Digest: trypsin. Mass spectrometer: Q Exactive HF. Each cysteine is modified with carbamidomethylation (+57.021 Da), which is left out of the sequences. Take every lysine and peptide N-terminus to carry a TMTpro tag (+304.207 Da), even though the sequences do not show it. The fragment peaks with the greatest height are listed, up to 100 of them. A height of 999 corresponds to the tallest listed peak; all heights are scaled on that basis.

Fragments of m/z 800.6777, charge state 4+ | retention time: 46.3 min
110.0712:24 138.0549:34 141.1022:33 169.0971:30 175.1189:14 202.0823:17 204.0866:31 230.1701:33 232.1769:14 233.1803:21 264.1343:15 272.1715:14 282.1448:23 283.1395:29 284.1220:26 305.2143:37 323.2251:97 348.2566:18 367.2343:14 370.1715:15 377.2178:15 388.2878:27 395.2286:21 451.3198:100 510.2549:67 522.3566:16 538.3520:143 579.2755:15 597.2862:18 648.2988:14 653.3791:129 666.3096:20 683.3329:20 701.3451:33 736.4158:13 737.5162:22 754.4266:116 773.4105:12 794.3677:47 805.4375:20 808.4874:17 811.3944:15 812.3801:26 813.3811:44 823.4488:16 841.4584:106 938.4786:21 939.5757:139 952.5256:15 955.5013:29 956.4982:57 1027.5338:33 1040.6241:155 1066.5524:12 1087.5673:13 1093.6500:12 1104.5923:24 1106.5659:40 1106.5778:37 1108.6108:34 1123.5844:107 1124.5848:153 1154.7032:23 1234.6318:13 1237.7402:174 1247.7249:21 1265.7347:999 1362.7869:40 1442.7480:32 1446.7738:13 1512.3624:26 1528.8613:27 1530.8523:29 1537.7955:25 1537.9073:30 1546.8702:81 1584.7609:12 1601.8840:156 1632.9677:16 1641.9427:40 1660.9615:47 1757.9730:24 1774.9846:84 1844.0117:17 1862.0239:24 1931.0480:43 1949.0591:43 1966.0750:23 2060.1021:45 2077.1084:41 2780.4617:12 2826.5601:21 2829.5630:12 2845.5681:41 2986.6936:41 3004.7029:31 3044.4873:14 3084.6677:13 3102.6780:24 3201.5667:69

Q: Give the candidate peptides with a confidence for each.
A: KSDTPQPPSLN[Deamidated]SSQPANSTDSK (prob. 98%)

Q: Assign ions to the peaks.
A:
m/z 141.1022: internal PA-CO
m/z 169.0971: internal PA
m/z 202.0823: internal NS
m/z 264.1343: internal PPS-H2O
m/z 282.1448: internal PPS
m/z 283.1395: internal PAN
m/z 305.2143: cleaved tag
m/z 370.1715: internal PANS
m/z 395.2286: internal PPSL
m/z 451.3198: y1
m/z 510.2549: internal PPSLN[Deamidated]
m/z 538.3520: y2
m/z 597.2862: internal PPSLN[Deamidated]S
m/z 653.3791: y3
m/z 736.4158: y4-H2O
m/z 737.5162: b1
m/z 754.4266: y4
m/z 823.4488: y5-H2O
m/z 841.4584: y5
m/z 938.4786: y6-NH3
m/z 939.5757: b3
m/z 955.5013: y6
m/z 1040.6241: b4
m/z 1106.5659: y8-NH3
m/z 1123.5844: y8
m/z 1234.6318: y9-NH3
m/z 1237.7402: a6
m/z 1247.7249: b6-H2O
m/z 1265.7347: b6
m/z 1362.7869: b7
m/z 1528.8613: b9-H2O
m/z 1546.8702: b9
m/z 1641.9427: b10-H2O
m/z 1774.9846: b11
m/z 1844.0117: b12-H2O
m/z 1862.0239: b12
m/z 1931.0480: b13-H2O
m/z 1949.0591: b13
m/z 2077.1084: b14